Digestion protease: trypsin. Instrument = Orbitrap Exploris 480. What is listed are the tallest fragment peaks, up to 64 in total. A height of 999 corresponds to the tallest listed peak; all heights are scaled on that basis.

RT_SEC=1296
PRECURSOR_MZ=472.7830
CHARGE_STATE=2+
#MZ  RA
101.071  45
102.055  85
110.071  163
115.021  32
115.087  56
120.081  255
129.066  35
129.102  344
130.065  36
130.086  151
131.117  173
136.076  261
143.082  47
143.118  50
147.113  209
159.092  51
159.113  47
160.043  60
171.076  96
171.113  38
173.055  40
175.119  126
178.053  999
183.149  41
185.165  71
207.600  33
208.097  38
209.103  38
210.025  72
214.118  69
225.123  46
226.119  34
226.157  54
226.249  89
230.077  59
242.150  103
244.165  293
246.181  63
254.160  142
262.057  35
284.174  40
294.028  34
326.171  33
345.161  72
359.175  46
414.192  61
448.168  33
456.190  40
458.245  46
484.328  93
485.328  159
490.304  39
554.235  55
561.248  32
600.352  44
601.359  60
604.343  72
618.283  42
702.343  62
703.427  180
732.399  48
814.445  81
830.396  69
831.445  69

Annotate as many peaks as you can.
* 147.113 = y1
* 246.181 = y2
* 490.304 = y4
* 604.343 = y5
* 242.150 = b2
* 129.102 = y1-H2O
* 130.086 = y1-NH3
* 814.445 = y7-NH3
* 225.123 = b2-NH3
* 101.071 = imm Q

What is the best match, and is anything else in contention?
LQVNMLVK (99%)

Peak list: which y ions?
y1, y2, y4 and y5.

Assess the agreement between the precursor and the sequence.
Theory gives m/z 472.7835; the error is then -1.1 ppm.

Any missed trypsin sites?
Zero missed sites.